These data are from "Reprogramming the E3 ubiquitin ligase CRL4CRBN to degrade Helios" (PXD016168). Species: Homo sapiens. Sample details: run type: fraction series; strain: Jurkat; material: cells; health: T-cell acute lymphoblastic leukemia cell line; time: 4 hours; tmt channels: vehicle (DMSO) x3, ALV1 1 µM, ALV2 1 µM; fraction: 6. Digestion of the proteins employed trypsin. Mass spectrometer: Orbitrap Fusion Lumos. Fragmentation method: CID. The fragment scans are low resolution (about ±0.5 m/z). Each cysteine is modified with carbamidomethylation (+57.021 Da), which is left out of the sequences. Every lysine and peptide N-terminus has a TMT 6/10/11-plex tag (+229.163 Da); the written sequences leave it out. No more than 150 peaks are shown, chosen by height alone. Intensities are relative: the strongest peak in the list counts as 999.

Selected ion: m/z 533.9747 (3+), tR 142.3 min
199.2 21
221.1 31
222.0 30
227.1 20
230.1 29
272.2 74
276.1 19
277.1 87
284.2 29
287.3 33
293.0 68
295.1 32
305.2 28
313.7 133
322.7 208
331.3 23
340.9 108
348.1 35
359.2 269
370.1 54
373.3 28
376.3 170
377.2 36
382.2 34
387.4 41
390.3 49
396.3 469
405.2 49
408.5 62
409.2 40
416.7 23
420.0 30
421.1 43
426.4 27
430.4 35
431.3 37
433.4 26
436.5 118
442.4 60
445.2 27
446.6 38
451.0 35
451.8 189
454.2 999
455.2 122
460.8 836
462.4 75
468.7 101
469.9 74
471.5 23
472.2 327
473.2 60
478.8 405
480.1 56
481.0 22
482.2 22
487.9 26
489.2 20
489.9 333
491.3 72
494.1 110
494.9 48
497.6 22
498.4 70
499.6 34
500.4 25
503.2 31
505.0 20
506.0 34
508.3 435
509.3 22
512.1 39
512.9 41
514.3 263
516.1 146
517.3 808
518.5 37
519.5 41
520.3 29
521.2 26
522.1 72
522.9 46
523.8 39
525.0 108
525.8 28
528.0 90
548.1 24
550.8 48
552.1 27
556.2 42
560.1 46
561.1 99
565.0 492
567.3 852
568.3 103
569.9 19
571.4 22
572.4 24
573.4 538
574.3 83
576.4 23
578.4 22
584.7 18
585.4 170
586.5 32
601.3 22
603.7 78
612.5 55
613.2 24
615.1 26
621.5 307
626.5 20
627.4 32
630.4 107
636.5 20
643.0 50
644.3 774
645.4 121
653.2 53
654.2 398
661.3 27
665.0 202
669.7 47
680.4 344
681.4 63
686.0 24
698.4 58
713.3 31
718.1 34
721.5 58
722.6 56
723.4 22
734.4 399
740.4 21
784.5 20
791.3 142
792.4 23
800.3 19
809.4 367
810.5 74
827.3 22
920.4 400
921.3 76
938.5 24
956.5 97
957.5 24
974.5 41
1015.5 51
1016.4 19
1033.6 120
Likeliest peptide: no confident match